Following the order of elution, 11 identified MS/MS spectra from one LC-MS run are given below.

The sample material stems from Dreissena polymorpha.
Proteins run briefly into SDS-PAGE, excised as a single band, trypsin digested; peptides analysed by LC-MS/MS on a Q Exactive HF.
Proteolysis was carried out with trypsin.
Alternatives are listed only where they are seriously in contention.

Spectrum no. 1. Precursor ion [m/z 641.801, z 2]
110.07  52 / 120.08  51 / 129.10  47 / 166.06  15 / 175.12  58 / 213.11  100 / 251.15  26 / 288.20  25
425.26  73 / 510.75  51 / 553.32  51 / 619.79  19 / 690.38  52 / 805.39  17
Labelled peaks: 110.07 is imm(H); 120.08 is imm(F); 175.12 is y1; 251.15 is internal-HL; 288.20 is y2; 425.26 is y3; 510.75 is y8²⁺; 553.32 is y4; 690.38 is y5
ID: FDSQDHQHLR
Confidence: 99%
Other possibilities: n/a
Molecular formula: C54H79N19O18; Protein: Galactose-1-phosphate uridylyltransferase (DPMN_111030, A0A9D4QNF8); Precursor neutral mass: 1281.587 Da; Stretches of unproven order: F1-D2, S3-D5

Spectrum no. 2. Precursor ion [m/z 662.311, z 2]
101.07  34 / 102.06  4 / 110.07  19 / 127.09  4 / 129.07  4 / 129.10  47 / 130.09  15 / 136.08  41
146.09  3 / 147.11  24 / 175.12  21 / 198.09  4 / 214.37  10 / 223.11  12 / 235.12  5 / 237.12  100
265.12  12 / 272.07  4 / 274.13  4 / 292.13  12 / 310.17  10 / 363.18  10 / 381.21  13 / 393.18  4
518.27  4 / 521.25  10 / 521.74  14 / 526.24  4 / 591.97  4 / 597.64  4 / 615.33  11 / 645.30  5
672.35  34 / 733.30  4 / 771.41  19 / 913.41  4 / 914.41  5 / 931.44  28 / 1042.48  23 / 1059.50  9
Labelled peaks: 101.07 is imm(Q); 110.07 is imm(H); 129.10 is y1-H2O; 130.09 is y1-NH3; 136.08 is imm(Y); 147.11 is y1; 235.12 is internal-PH; 237.12 is a2; 265.12 is b2; 310.17 is y2; 363.18 is internal-GPHA; 381.21 is y3; 393.18 is b3; 518.27 is y4; 521.74 is y9-NH3²⁺; 615.33 is y5; 672.35 is y6; 771.41 is y7; 931.44 is y8; 1042.48 is y9-NH3; 1059.50 is y9
ID: TYQC[Carbamidomethyl]VGPHAYK
Confidence: 99%
Other possibilities: n/a
Molecular formula: C59H86N16O17S; Protein: NADH dehydrogenase [ubiquinone] 1 alpha subcomplex subunit 9, mitochondrial (DPMN_015307, A0A9D4N7I3); Precursor neutral mass: 1322.607 Da; Stretches of unproven order: T1-Y2

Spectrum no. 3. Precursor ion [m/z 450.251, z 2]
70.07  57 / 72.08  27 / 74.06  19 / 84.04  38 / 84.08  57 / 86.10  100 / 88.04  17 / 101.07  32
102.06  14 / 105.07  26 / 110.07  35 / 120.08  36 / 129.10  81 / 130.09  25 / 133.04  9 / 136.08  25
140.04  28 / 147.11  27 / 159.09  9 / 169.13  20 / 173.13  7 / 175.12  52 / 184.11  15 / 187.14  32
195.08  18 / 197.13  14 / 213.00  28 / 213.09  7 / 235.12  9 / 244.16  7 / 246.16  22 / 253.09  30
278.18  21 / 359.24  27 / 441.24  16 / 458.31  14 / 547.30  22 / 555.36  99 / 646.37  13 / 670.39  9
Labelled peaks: 70.07 is imm(P); 72.08 is imm(V); 74.06 is imm(T); 84.04 is imm(Q-NH3); 86.10 is imm(L/I); 88.04 is imm(D); 101.07 is a1; 169.13 is internal-PV-CO; 175.12 is y1; 197.13 is internal-PV; 213.09 is b2-NH3; 246.16 is y2; 278.18 is y5²⁺; 359.24 is y3; 441.24 is parent-H2O²⁺; 458.31 is y4; 555.36 is y5; 670.39 is y6
ID: QTDPVIAR
Confidence: 99%
Other possibilities: n/a
Molecular formula: C38H66N12O13; Protein: CNH domain-containing protein (DPMN_102057, A0A9D4LKJ9); Precursor neutral mass: 898.487 Da; Stretches of unproven order: Q1-T2

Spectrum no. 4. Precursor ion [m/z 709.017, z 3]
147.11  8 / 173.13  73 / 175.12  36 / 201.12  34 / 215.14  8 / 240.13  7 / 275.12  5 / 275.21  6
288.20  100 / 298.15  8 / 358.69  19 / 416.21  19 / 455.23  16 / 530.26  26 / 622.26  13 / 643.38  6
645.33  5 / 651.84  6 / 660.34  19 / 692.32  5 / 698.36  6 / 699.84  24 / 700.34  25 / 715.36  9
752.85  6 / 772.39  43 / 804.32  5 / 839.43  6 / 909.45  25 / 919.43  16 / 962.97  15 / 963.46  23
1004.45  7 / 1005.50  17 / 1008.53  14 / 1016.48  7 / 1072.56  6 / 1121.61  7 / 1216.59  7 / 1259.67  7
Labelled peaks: 173.13 is a2; 175.12 is y1; 201.12 is b2; 275.12 is internal-HH; 288.20 is y2; 455.23 is y8²⁺; 698.36 is y12²⁺; 715.36 is y6; 772.39 is y7; 839.43 is y15²⁺; 909.45 is y8; 919.43 is b17²⁺; 962.97 is y17²⁺; 963.46 is y17²⁺ 13C; 1004.45 is b9; 1008.53 is y9; 1121.61 is y10; 1216.59 is b11
ID: SLSC[Carbamidomethyl]GPQHHLVHGPNTDLR
Confidence: 99%
Other possibilities: n/a
Molecular formula: C89H141N31O28S; Precursor neutral mass: 2124.029 Da; Stretches of unproven order: S1-L2, S3-C4, G5-Q7, P14-D17

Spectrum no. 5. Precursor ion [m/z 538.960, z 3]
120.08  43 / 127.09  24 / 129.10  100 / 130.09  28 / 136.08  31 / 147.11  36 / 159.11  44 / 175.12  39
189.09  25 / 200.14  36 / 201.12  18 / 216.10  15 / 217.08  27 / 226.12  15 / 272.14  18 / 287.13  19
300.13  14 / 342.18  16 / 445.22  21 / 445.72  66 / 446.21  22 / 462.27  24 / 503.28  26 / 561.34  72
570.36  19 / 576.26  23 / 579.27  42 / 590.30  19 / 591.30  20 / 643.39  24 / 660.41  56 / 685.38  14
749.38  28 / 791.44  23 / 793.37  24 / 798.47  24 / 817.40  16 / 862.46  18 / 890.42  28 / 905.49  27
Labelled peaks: 129.10 is y1-H2O; 130.09 is y1-NH3; 147.11 is y1; 503.28 is y5; 570.36 is b5; 798.47 is b7; 817.40 is y8
ID: KLLSQIDANEGGLEK
Confidence: 90%
Other possibilities: n/a
Molecular formula: C69H119N19O25; Protein: 1,4-alpha-glucan branching enzyme (DPMN_007684, A0A9D4MWM9); Precursor neutral mass: 1613.858 Da; Stretches of unproven order: K1-Q5, I6-D7, A8-E10, G11-E14

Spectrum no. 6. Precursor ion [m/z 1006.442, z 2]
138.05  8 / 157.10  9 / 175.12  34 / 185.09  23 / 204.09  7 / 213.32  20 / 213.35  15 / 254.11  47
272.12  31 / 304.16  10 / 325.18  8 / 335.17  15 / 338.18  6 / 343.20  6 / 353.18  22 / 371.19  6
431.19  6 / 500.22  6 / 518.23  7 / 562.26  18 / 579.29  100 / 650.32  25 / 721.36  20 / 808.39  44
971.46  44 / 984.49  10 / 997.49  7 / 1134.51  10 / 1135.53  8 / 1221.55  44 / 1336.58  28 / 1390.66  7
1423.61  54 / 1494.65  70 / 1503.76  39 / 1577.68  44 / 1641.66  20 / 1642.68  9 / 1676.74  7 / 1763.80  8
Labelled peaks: 157.10 is a2; 175.12 is y1; 185.09 is b2; 254.11 is b3-H2O; 272.12 is b3; 338.18 is y2; 343.20 is a4; 353.18 is b4-H2O; 371.19 is b4; 431.19 is internal-PSVM[Oxidation]; 500.22 is b5-H2O; 518.23 is b5; 562.26 is y5-NH3; 579.29 is y5; 650.32 is y6; 721.36 is y7; 808.39 is y8; 971.46 is y9; 1134.51 is y10; 1221.55 is y11; 1336.58 is y12; 1423.61 is y13; 1494.65 is y14; 1577.68 is y15-CH4SO
ID: SPSVM[Oxidation]ASDSYYSAAPGSYR
Confidence: 99%
Other possibilities: n/a
Molecular formula: C86H126N22O32S; Protein: RRM domain-containing protein (DPMN_064743, A0A9D4CCS4); Precursor neutral mass: 2010.869 Da; Stretches of unproven order: S1-P2, P15-S17

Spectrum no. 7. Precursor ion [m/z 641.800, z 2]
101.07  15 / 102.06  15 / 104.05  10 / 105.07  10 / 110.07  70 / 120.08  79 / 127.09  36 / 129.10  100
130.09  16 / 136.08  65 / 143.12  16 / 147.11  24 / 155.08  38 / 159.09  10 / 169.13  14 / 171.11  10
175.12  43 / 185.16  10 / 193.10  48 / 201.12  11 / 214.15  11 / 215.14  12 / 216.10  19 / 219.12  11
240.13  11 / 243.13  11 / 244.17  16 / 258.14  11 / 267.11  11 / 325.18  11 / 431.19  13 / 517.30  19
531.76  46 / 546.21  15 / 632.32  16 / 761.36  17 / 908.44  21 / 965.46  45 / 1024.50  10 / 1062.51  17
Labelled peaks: 101.07 is imm(Q); 102.06 is imm(E); 120.08 is imm(F); 127.09 is internal-PG-CO; 129.10 is y1-H2O; 130.09 is y1-NH3; 136.08 is imm(Y); 147.11 is y1; 155.08 is internal-PG; 193.10 is a2; 258.14 is y2-H2O; 431.19 is internal-PGFE; 517.30 is y4; 531.76 is y9²⁺; 632.32 is y5; 761.36 is y6; 908.44 is y7; 965.46 is y8; 1062.51 is y9
ID: GYPGFEDLQEK
Confidence: 99%
Other possibilities: n/a
Molecular formula: C58H83N13O20; Protein: SH3 domain-containing protein (DPMN_134308, A0A9D4JES6); Precursor neutral mass: 1281.585 Da; Stretches of unproven order: G1-Y2, L8-E10

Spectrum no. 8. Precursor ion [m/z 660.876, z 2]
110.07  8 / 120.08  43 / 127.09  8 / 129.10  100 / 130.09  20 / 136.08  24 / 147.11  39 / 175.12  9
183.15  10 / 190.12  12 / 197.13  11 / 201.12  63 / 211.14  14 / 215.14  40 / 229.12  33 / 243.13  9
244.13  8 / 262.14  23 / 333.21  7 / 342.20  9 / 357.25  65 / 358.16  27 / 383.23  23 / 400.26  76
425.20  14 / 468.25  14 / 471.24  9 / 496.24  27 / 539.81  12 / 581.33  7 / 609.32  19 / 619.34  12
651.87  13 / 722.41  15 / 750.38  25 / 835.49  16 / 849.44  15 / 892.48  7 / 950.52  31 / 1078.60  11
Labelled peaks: 129.10 is y1-H2O; 130.09 is y1-NH3; 136.08 is imm(Y); 147.11 is y1; 215.14 is a2; 243.13 is b2; 244.13 is y2-H2O; 262.14 is y2; 342.20 is internal-DLL; 425.20 is y3; 468.25 is b4-H2O; 496.24 is y4; 539.81 is y9²⁺; 581.33 is b5-H2O; 609.32 is y5; 651.87 is parent-H2O²⁺; 722.41 is y6; 835.49 is y7; 950.52 is y8; 1078.60 is y9
ID: EIKDLLLAYDK
Confidence: 99%
Other possibilities: n/a
Molecular formula: C61H101N13O19; Protein: Small ribosomal subunit protein uS9 (DPMN_006283, A0A9D4MRP1); Precursor neutral mass: 1319.737 Da; Stretches of unproven order: E1-I2

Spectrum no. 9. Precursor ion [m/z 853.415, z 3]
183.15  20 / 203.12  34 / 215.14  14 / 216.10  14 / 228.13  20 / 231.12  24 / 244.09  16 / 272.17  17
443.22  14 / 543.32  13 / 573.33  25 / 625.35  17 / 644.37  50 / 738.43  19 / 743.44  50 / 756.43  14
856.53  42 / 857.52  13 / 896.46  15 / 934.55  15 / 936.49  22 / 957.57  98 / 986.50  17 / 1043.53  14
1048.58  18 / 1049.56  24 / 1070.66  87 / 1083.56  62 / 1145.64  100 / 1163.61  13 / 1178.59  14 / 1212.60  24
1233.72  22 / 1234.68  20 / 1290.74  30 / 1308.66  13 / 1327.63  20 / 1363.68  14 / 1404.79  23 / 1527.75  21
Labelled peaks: 203.12 is a2; 231.12 is b2; 443.22 is y3; 1083.56 is y9; 1212.60 is y10; 1327.63 is y11; 1527.75 is y13
ID: MVINEELMASLDEPTETVIMHR
Confidence: 90%
Other possibilities: n/a
Molecular formula: C108H180N28O37S3; Protein: Eukaryotic translation initiation factor 3 subunit C (DPMN_006469, A0A9D4MRZ6); Precursor neutral mass: 2557.223 Da; Stretches of unproven order: M1-V2, I3-A9, S10-L11, P14-I19, M20-R22

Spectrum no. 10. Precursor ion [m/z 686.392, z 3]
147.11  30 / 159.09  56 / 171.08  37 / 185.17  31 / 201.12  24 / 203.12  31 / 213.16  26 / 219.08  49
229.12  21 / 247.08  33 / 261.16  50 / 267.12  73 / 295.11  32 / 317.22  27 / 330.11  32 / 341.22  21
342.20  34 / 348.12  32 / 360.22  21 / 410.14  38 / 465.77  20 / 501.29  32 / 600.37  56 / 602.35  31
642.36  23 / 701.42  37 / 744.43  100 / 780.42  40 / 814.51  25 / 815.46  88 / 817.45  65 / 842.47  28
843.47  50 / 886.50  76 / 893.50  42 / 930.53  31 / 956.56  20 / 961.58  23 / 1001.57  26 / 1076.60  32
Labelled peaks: 147.11 is y1; 185.17 is a2; 213.16 is b2; 317.22 is y3; 341.22 is b3; 600.37 is y6; 744.43 is y8; 815.46 is y9; 817.45 is b7; 886.50 is y10; 930.53 is b8; 1001.57 is b9
ID: LVQIEYALAAVAAGSPSVGIK
Confidence: 99%
Other possibilities: n/a
Molecular formula: C94H157N23O28; Protein: Proteasome subunit alpha type (DPMN_075789, A0A9D3YL62); Precursor neutral mass: 2056.154 Da; Stretches of unproven order: L1-V2, I4-A7, A10-V11, G14-S15, P16-V18, G19-I20

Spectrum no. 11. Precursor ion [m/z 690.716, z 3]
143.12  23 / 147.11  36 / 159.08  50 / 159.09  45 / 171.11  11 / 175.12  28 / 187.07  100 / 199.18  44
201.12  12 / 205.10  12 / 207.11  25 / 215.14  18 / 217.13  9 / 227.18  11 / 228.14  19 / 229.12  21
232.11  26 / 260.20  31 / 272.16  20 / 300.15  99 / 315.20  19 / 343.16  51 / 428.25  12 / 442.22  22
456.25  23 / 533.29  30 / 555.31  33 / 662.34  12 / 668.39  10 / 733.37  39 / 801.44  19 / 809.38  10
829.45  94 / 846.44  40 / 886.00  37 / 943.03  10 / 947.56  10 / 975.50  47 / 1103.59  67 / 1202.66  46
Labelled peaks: 143.12 is internal-LG-CO; 147.11 is y1; 159.08 is a2; 171.11 is internal-LG; 187.07 is b2; 199.18 is internal-LL-CO; 201.12 is internal-LD-CO; 227.18 is internal-LL; 228.14 is internal-LGG; 229.12 is internal-LD; 260.20 is y2; 272.16 is a3; 300.15 is b3; 343.16 is internal-GGLD; 428.25 is y4-H2O; 533.29 is y5; 662.34 is y6; 733.37 is y7; 829.45 is y16²⁺; 886.00 is y17²⁺; 975.50 is y9; 1103.59 is y10; 1202.66 is y11
ID: GELLGGLDIVKELAESGELK
Confidence: 99%
Other possibilities: n/a
Molecular formula: C91H156N22O32; Protein: Thioredoxin domain-containing protein (DPMN_067143, A0A9D4BTD9); Precursor neutral mass: 2069.126 Da; Stretches of unproven order: G1-E2, G5-I9, E12-L13, S16-E18